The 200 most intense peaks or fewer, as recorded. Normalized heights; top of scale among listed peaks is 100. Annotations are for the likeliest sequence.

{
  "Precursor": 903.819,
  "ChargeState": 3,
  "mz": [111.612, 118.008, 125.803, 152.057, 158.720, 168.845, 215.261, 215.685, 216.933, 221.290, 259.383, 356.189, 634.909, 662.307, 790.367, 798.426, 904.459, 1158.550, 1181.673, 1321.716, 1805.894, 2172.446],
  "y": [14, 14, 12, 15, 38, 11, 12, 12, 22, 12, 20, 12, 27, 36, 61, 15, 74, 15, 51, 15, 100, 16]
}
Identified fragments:
* 662.307 = y6
* 790.367 = y7
* 1181.673 = b11
Peptide: VTVQQVLVKGEPIDAQTLQAEESAR (uncertain)
Precursor neutral mass: 2708.435 Da

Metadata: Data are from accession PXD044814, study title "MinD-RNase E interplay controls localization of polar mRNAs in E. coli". The sample originates from Escherichia coli. Experimental condition: strain: chi1488 (minicell-producing); material: minicells (cell poles); extract: anti-GFP pull-down of MS2-GFP-bound RNA, on-bead tryptic digest. enzyme=trypsin. Run on Q Exactive Plus. Peaks come from MaxQuant's processed lists, in which most multiply charged fragments are given as 1+.